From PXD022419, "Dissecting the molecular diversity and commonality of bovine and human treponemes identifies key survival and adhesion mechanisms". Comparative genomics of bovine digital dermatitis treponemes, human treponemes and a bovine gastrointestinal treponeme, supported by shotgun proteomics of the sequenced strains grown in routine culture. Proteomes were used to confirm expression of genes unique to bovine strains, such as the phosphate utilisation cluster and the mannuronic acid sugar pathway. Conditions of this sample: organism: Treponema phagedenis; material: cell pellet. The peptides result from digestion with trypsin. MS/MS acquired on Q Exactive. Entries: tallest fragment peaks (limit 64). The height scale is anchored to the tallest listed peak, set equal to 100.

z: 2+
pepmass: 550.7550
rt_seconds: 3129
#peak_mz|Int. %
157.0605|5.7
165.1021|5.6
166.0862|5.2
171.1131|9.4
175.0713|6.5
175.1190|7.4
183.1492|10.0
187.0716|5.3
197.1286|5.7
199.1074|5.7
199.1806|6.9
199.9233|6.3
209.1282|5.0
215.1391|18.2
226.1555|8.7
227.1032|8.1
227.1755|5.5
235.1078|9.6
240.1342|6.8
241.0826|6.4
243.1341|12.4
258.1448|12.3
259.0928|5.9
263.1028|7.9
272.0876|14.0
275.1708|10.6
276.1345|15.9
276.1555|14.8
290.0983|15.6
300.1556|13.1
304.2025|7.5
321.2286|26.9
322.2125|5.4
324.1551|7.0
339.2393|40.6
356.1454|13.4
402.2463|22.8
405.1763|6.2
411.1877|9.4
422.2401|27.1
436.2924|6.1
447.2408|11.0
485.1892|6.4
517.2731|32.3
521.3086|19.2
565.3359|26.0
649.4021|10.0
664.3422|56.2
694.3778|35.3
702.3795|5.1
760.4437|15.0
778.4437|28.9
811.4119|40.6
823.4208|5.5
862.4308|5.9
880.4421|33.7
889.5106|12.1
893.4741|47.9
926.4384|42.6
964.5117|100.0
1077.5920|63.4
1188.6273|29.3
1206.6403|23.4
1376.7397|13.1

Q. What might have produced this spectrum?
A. SSDFFDINR
Est. probability: 99%

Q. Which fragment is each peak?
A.
b(2)-H2O: 157.0605
b(2): 175.0713
y(1): 175.1190
b(3)-H2O: 272.0876
b(3): 290.0983
y(3): 402.2463
y(4): 517.2731
y(5): 664.3422
y(6): 811.4119
y(7): 926.4384
Another precursor seems to contribute: KPIPEEEGLELADEKVFGAK/4 at m/z 550.54, with b(2) 226.1555, y(3) 275.1708, b(3) 339.2393, y(4) 422.2401, b(4) 436.2924, y(5) 521.3086, b(5) 565.3359, y(6) 649.4021, b(6) 694.3778, y(7) 778.4437, b(7) 823.4208, b(8) 880.4421, y(8) 893.4741, y(9) 964.5117, y(10) 1077.5920, y(11) 1206.6403, y(13) 1376.7397